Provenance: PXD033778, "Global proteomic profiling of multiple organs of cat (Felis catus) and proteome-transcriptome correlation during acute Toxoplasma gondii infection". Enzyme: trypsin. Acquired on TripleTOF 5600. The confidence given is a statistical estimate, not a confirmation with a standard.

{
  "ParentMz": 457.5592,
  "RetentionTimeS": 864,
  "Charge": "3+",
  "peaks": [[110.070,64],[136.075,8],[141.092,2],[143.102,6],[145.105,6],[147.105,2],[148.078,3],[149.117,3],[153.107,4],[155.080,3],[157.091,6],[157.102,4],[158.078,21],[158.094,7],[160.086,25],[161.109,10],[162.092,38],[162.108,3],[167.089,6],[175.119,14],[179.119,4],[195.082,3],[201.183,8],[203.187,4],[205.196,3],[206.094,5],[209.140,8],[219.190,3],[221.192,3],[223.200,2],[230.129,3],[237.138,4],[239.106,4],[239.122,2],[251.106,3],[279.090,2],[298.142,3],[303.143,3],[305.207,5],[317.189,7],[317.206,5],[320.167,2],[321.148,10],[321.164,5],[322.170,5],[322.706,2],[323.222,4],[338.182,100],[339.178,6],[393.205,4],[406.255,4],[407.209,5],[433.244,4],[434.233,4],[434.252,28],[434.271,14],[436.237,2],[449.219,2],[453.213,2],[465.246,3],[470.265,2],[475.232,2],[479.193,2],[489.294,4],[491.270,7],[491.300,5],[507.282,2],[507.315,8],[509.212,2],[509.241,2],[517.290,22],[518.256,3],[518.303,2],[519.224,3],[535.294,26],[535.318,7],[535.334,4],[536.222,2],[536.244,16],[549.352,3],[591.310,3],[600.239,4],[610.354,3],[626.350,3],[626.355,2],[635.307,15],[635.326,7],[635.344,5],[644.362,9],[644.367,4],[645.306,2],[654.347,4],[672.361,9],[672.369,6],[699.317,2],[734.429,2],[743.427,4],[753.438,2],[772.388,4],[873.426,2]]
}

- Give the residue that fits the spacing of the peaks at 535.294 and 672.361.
  The separation is 137.067, consistent with histidine (H) at residue mass 137.059.

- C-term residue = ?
  That is arginine (R).

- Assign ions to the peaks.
  175.119 y1, 338.182 y2, 453.213 y3, 600.239 y4, 699.317 y5, 434.252 b1, 535.294 b2, 672.361 b3, 158.094 y1-NH3, 536.244 y4-CH4SO, 517.290 b2-H2O, 654.347 b3-H2O, 406.255 a1, 507.315 a2, 644.367 a3, 110.070 Imm-H, 136.075 Imm-Y

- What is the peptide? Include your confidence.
  [iTRAQ8plex]-ETHVM[Oxidation]DYR
Probability correct: 0.99

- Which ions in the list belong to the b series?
  b1, b2 and b3.

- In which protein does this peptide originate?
  Proteasome activator complex subunit 2 (PSME2, A0ABI7ZZT3), residues 195 to 202.

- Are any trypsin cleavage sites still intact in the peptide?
  No.

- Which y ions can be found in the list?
  y1, y2, y3, y4 and y5.